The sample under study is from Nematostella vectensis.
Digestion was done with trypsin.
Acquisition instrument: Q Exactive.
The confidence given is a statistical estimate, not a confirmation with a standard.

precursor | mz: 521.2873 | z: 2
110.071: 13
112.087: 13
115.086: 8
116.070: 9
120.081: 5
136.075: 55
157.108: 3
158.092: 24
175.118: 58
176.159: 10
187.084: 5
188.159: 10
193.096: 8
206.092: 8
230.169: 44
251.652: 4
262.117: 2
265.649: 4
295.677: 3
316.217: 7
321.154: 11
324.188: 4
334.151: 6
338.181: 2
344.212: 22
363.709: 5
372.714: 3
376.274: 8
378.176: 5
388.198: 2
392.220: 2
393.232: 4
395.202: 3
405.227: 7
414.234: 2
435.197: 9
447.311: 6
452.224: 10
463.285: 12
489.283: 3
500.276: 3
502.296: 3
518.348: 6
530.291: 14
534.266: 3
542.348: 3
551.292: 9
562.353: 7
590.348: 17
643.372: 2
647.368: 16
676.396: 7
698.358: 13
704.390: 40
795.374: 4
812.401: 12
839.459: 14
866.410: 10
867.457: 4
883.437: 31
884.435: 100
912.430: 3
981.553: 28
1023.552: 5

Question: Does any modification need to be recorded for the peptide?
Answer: Yes, it has a TMT 6/10/11-plex tag on the N-terminus.

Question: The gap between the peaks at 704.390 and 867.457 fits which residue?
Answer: The gap comes to 163.067. The residue that fits is tyrosine (Y), residue mass 163.063.

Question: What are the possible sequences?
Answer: [+229.1629]-NFVGGYR (almost certain, 99%)

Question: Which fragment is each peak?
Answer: 112.09 (immonium R-NH3), 120.08 (immonium F), 136.08 (immonium Y), 157.11 (y1-H2O), 158.09 (y1-NH3), 175.12 (y1), 230.17 (tag ion), 316.22 (a1), 321.15 (y2-NH3), 338.18 (y2), 344.21 (b1), 378.18 (y3-NH3), 395.20 (y3), 435.20 (y4-NH3), 452.22 (y4), 463.29 (a2), 534.27 (y5-NH3), 551.29 (y5), 562.35 (a3), 590.35 (b3), 647.37 (b4), 676.40 (a5), 698.36 (y6), 704.39 (b5), 839.46 (a6), 867.46 (b6)

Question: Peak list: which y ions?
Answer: y1, y2, y3, y4, y5 and y6.

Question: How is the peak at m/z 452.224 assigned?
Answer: Ion y4 is the peak at m/z 452.224: the last 4 residues (GGYR), charge 1+.